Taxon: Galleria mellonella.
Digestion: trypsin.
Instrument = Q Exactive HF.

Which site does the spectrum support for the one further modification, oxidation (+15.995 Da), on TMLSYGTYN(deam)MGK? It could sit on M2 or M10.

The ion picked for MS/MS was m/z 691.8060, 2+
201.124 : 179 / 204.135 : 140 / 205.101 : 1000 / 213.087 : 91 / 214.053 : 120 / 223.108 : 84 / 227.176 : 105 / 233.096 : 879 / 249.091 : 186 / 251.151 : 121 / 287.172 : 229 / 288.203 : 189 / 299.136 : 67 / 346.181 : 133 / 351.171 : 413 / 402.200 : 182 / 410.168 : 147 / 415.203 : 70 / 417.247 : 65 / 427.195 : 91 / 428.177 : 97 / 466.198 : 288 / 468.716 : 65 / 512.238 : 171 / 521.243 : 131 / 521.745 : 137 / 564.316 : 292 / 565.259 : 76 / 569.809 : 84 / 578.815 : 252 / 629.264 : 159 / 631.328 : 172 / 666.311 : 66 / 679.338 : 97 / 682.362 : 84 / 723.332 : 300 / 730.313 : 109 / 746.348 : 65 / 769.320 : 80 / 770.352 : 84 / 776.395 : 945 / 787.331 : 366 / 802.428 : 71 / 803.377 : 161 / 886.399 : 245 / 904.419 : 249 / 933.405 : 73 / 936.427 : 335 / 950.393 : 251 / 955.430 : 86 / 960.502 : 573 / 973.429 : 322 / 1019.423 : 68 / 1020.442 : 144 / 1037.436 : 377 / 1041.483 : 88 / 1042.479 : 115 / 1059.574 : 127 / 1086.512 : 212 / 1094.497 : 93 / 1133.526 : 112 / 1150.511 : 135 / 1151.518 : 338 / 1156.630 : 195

Localization to M10 is in line with b2 at 233.096, y3 at 351.171 and y9 at 1037.436; localization to M2 is not. Position of the modification: M10. Written out: TMLSYGTYN(deam)M(ox)GK.

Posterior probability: 0.99
What each peak is: 204.135 y2 | 205.101 a2 | 233.096 b2 | 287.172 y3-64 | 346.181 b3 | 351.171 y3 | 402.200 y4-64 | 415.203 b4-18 | 466.198 y4 | 565.259 y5-64 | 629.264 y5 | 666.311 y6-64 | 723.332 y7-64 | 730.313 y6 | 769.320 y7-18 | 787.331 y7 | 886.399 y8-64 | 950.393 y8 | 973.429 y9-64 | 1019.423 y9-18 | 1037.436 y9 | 1086.512 y10-64 | 1150.511 y10